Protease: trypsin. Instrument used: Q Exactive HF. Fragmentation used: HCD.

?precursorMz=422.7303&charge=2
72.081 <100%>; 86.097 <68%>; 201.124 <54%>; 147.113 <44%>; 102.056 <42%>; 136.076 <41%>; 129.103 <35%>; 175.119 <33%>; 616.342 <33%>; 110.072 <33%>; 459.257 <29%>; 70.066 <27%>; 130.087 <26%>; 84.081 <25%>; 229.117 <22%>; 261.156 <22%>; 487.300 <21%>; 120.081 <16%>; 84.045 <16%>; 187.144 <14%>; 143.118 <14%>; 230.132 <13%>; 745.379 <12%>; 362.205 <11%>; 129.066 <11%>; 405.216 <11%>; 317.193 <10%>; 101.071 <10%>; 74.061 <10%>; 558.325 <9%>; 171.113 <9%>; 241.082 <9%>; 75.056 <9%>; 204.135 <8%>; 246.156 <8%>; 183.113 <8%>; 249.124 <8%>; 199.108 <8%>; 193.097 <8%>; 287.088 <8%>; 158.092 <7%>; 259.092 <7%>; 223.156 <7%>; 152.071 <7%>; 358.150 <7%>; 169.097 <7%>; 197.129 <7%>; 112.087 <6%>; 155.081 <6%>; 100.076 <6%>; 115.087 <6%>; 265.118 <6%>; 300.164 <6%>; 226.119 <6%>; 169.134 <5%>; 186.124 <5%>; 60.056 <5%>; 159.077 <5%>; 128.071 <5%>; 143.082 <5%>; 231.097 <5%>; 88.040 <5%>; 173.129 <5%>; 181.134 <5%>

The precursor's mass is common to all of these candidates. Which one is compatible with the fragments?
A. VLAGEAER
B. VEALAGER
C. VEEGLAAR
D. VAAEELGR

C, namely VEEGLAAR. Matched b and y ions: 2 for A, 4 for B, 7 for C and 3 for D.

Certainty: confident, 99%
Peak assignments: 72.081 = Imm-V, 84.045 = Imm-E-H2O, 86.097 = Imm-L/I, 102.056 = Imm-E, 112.087 = Imm-R-NH3, 158.092 = y1-NH3, 175.119 = y1, 201.124 = a2, 229.117 = b2, 246.156 = y2, 300.164 = y3-NH3, 317.193 = y3, 487.300 = y5, 616.342 = y6, 745.379 = y7